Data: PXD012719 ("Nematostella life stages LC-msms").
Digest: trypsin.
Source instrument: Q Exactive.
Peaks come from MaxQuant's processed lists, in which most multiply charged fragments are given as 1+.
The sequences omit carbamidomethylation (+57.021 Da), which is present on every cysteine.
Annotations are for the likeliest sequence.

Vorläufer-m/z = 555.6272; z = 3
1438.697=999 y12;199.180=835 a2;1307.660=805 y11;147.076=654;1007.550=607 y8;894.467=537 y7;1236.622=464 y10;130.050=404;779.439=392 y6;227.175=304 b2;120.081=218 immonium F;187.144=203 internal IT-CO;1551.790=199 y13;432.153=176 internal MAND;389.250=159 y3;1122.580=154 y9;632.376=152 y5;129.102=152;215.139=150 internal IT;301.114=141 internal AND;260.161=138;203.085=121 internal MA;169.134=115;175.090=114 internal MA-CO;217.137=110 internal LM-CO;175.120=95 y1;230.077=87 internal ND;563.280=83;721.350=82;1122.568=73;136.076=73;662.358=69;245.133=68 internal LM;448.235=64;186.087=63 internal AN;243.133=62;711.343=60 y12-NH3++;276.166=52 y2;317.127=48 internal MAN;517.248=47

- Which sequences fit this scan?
  ILMANDIDFKDITR
Confidence: near certain
Close rivals: none found

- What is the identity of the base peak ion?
  It is y12 at m/z 1438.697: the last 12 residues (MANDIDFKDITR), charge 1+.

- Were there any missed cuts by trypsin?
  Missed sites: 1, after K10.

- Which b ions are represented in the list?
  b2.

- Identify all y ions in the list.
  y1, y2, y3, y5, y6, y7, y8, y9, y10, y11, y12 and y13.